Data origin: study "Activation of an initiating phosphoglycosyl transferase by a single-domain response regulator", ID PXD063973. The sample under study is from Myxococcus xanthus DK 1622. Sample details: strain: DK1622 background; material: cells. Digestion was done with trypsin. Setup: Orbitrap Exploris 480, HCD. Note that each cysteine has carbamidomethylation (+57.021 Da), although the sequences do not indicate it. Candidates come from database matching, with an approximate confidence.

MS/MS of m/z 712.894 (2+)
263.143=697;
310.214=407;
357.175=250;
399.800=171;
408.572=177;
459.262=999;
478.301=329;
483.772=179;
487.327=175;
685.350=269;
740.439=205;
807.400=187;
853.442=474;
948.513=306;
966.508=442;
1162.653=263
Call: LQDALGSPALPVLM, probability 90%
Calculated monoisotopic mass: 1423.7745 Da
Share of listed intensity explained: 84%
Source protein: histidine kinase (MXAN_5715, Q1D0H0)
Location: 87-100
Species: Myxococcus xanthus
Observed mass: 1423.773 Da
Specificity: one end was not made by the enzyme
Order taken from the database: L1-D3, A4-S7, P8-A9, P11-V12, L13-M14
Peak assignments: 263.143 y2+ | 310.214 int LPV | 357.175 b3+ | 459.262 y4+ | 478.301 int PALPV | 685.350 b7+ | 740.439 y7+ | 853.442 b9+ | 948.513 b10-H2O+ | 966.508 b10+ | 1162.653 b12+